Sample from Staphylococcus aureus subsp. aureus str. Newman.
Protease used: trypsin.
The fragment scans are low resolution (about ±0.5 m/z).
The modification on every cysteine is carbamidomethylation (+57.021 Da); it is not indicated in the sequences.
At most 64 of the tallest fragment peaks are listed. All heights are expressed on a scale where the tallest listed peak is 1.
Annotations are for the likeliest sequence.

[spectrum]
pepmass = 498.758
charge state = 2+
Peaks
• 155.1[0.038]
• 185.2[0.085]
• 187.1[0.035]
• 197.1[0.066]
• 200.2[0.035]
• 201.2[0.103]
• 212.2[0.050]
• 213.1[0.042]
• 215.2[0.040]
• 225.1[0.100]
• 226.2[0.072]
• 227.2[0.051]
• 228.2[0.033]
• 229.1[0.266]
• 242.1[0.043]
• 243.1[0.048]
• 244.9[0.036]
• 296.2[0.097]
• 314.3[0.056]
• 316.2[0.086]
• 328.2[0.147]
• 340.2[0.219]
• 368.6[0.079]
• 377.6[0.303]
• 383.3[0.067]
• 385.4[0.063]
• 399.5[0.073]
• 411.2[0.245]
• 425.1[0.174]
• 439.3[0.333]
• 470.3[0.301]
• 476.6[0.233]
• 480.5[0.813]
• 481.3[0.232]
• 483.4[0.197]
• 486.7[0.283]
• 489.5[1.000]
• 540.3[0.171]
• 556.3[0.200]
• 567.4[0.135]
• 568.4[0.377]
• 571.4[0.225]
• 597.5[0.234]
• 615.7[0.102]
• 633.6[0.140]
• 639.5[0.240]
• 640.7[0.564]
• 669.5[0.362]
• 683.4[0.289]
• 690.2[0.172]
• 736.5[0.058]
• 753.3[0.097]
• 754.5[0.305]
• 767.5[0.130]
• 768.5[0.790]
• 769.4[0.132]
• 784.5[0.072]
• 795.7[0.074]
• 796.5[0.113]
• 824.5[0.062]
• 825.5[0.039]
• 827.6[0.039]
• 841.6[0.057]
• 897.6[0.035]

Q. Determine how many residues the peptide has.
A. 9 residues in total.

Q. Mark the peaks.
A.
155.1 y1 +K[Label:13C(6)15N(2)]
340.2 y3 +NA
439.3 y4 +V
568.4 y5 +E
683.4 y6 +D
754.5 y7 +A
377.6 y7(2+)
243.1 b2 +EI
314.3 b3 +A
736.5 y7-H2O
225.1 b2-H2O
296.2 b3-H2O
411.2 b4-H2O
540.3 b5-H2O
753.3 b7-H2O
824.5 b8-H2O
215.2 a2
489.5 precursor-H2O(2+)

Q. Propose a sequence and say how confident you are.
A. {"EIADEVNAK[Label:13C(6)15N(2)]": "99%"}